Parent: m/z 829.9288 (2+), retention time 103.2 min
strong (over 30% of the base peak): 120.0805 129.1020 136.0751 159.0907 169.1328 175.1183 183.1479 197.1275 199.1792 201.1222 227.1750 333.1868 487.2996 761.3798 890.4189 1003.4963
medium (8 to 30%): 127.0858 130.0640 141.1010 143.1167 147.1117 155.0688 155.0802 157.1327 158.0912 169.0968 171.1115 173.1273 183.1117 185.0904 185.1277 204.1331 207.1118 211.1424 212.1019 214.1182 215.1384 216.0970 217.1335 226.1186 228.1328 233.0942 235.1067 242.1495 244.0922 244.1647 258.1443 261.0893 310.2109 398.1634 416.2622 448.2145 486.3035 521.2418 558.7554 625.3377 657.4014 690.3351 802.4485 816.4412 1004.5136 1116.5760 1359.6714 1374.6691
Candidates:
#1 VTVNELLEAIEDSAR - 99%
Modified residues: none; Calculated mass: 1657.8523 Da; Precursor mass error: -5.6 ppm; Intensity explained: 26%; Cleavages seen: 10 of 14; Organism: Nitrospira moscoviensis; Order taken from the database: V1-T2, N4-E5, I10-E11, S13-A14
Ions assigned: {"y_1-NH3": 158.0912, "a_2": 173.1273, "y_1": 175.1183, "b_2-H2O": 183.1117, "b_2": 201.1222, "y_3": 333.1868, "y_4": 448.2145, "y_6": 690.3351, "y_7": 761.3798, "y_8": 890.4189, "y_9": 1003.4963, "y_10": 1116.5760, "y_12": 1359.6714}

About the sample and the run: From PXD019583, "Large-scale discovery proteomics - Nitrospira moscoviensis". organism=Nitrospira moscoviensis. Sample details: run type: fraction series; strain: M-1; genome: NZ_CP011801.1; material: cells; medium: NOB mineral salts medium with nitrite; setting: membrane bioreactor, steady state; extract: soluble protein fraction, high pH reversed-phase fractionated; fraction: high pH fraction 8. Enzyme used for proteolysis: trypsin. The instrument in this experiment was Q Exactive.